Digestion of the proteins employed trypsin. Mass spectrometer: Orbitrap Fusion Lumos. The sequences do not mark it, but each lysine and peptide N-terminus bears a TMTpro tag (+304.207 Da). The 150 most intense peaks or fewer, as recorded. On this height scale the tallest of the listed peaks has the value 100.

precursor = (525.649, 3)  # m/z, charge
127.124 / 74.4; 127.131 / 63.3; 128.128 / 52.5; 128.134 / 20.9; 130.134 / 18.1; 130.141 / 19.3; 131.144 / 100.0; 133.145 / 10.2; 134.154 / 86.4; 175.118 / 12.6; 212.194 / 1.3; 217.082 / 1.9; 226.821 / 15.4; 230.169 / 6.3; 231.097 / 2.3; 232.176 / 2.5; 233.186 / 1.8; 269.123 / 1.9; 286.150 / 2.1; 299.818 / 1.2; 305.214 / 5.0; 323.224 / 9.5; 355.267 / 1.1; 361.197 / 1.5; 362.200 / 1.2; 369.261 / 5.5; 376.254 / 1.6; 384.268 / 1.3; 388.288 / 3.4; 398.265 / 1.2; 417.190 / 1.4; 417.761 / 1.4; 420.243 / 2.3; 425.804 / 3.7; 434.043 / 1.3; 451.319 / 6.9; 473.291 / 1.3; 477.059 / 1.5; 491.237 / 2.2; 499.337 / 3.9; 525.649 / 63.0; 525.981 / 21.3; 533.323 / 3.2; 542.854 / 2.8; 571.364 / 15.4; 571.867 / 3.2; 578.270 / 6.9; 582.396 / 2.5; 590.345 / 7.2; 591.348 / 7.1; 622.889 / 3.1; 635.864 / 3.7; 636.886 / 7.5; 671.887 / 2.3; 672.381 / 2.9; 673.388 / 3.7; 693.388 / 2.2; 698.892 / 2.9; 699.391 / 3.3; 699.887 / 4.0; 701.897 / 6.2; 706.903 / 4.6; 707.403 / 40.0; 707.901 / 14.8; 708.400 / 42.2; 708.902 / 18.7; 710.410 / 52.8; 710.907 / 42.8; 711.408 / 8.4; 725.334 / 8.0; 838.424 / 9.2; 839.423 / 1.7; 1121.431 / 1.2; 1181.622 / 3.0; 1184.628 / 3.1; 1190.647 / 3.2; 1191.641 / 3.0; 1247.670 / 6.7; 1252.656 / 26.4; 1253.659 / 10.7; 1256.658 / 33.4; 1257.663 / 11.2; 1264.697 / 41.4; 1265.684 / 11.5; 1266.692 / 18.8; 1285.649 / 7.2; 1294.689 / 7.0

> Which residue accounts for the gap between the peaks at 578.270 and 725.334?
They sit 147.064 apart, and that matches phenylalanine (F) (residue mass 147.068).

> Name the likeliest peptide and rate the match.
KLFSGMQR
Estimated confidence: 99%

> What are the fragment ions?
175.118 y1, 491.237 y4, 578.270 y5, 725.334 y6, 838.424 y7, 369.261 b1++, 425.804 b2++, 499.337 b3++, 542.854 b4++, 571.364 b5++, 636.886 b6++, 286.150 y2-NH3, 417.190 y3-NH3, 525.649 precursor+++, 305.214 intact tag, 127.124 tag reporter, 127.131 tag reporter, 128.128 tag reporter, 128.134 tag reporter, 130.134 tag reporter, 130.141 tag reporter, 131.144 tag reporter, 133.145 tag reporter, 134.154 tag reporter, 525.981 precursor+++ isotope, 571.867 b5++ isotope, 839.423 y7 isotope

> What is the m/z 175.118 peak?
At m/z 175.118 the ion is y1, which denotes the last residue (R), charge 1+.

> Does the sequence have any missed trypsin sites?
Missed sites: 1, after K1.

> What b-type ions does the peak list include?
b1, b2, b3, b4, b5 and b6.